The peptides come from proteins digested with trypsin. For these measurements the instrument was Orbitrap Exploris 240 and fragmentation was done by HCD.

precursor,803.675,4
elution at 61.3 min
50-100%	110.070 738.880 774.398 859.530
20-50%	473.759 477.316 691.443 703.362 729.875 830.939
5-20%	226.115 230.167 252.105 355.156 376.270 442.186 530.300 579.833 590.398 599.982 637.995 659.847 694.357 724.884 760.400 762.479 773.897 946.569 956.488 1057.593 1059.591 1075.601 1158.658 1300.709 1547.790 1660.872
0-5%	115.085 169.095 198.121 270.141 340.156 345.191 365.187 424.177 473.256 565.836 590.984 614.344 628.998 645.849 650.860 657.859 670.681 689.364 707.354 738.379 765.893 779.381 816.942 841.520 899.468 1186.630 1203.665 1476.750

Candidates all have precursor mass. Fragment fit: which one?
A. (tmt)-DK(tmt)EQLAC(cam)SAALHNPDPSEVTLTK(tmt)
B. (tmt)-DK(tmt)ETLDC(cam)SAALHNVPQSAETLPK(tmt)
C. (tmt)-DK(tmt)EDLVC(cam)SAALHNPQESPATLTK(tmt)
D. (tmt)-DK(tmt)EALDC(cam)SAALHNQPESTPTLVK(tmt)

Option C. Ion types: b and y; matched: 5 for A, 2 for B, 29 for C and 8 for D.

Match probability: 99%
Marked peaks: 774.398 b10^2, 110.070 H immonium, 859.530 y6, 738.880 b9^2, 473.759 b4^2, 830.939 b11^2, 477.316 y2, 703.362 b8^2, 691.443 y4, 729.875 b9-18^2, 946.569 y7, 579.833 b6^2, 590.398 y3, 637.995 b13^3, 659.847 b7^2, 1300.709 y10, 252.105 internal HN, 530.300 b5^2, 376.270 y1, 1075.601 y8, 230.167 intact tag, 226.115 internal PQ, 694.357 b8-18^2, 762.479 y5, 1547.790 b10, 956.488 b13^2, 1158.658 b6, 442.186 internal PQES, 355.156 internal PQE, 599.982 b12^3, 1660.872 b11, 1059.591 b5, 1057.593 y8-18, 899.468 b12^2, 841.520 y6-18, 198.121 internal PQ-28, 345.191 b1, 270.141 internal PAT, 169.095 internal PA, 1186.630 y9-17, 1476.750 b9, 365.187 internal LHN, 650.860 y10^2, 1203.665 y9, 340.156 internal NPQ